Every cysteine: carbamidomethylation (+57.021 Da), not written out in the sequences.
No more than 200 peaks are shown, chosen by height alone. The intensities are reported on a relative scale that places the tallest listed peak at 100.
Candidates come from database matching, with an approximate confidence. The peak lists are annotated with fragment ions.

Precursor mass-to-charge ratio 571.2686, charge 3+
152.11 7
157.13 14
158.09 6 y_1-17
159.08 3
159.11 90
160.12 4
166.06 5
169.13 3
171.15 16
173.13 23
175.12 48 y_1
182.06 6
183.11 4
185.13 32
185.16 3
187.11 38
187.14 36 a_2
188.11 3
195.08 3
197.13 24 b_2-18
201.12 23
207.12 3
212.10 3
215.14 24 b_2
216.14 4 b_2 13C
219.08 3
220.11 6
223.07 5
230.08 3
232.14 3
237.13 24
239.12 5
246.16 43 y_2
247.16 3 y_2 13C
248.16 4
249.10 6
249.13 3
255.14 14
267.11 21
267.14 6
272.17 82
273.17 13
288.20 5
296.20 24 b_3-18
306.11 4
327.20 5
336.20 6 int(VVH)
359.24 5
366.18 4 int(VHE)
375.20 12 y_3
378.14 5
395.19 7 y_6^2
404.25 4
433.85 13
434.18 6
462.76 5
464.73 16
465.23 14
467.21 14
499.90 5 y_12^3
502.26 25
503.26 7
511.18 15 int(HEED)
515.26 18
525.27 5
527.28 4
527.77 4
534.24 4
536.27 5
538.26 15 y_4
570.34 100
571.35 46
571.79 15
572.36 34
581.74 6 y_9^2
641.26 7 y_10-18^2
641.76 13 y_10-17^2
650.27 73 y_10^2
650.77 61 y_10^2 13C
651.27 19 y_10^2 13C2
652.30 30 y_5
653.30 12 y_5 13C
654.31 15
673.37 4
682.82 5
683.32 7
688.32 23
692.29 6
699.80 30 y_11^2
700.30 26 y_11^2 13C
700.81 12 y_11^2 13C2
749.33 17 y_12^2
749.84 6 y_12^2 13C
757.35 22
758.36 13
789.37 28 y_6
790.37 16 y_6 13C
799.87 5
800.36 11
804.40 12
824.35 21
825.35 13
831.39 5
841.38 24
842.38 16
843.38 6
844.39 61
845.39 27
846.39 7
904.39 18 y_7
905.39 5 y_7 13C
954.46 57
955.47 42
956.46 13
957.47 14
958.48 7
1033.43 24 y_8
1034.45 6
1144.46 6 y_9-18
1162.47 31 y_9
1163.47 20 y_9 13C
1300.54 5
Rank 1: LTVVHEEDHNYEAR
Probability correct: 90%
PTMs: none
Monoisotopic mass: 1710.7962 Da
Intensity explained: 36%
Bonds covered: 12 of 13
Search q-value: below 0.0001
Protein: Ribonuclease R (rnr, Q5LN82)
Position in protein: 120-133

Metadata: Species in the dataset: Alteromonas macleodii and Ruegeria pomeroyi DSS-3. Sample conditions: strain: DSS-3; material: cells; medium: acetate. The proteins had been digested by trypsin. The data come from Orbitrap Fusion.